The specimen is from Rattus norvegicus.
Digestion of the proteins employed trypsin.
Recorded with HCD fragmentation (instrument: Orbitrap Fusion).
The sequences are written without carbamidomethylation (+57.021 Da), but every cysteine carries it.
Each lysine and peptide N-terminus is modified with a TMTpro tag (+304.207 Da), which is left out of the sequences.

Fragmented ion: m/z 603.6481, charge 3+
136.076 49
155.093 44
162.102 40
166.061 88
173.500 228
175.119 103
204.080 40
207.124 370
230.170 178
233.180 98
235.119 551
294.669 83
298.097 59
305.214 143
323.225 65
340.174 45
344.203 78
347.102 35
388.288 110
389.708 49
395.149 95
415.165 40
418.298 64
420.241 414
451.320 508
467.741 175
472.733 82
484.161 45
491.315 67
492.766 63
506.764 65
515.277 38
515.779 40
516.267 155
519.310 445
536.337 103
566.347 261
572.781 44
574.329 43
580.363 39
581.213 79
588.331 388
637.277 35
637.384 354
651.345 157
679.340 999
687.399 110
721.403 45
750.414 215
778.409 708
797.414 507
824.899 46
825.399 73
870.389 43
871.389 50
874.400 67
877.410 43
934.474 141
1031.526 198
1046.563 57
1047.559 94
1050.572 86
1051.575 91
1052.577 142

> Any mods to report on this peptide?
No, there is none to report.

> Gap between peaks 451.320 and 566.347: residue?
The separation is 115.027, consistent with aspartate (D) at residue mass 115.027.

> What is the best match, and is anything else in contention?
DVCVPHCADK
Match confidence: almost certain

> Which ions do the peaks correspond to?
207.124 PH-CO internal, 235.119 PH internal, 298.097 HC internal, 305.214 whole tag, 347.102 CAD internal, 395.149 PHC internal, 420.241 b1, 451.320 y1, 467.741 y5^2, 484.161 HCAD internal, 491.315 a2, 506.764 b6^2, 516.267 y6^2, 519.310 b2, 566.347 y2, 581.213 PHCAD internal, 637.384 y3, 651.345 a3, 679.340 b3, 750.414 a4, 778.409 b4, 797.414 y4, 934.474 y5, 1031.526 y6

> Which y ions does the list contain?
y1, y2, y3, y4, y5 and y6.

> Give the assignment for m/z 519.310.
The peak at m/z 519.310 is b2: the first 2 residues (DV), charge 1+.

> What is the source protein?
Multiple epidermal growth factor-like domains protein 10 (Megf10, F1MAP4), residues 103 to 112.

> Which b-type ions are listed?
b1, b2, b3, b4 and b6.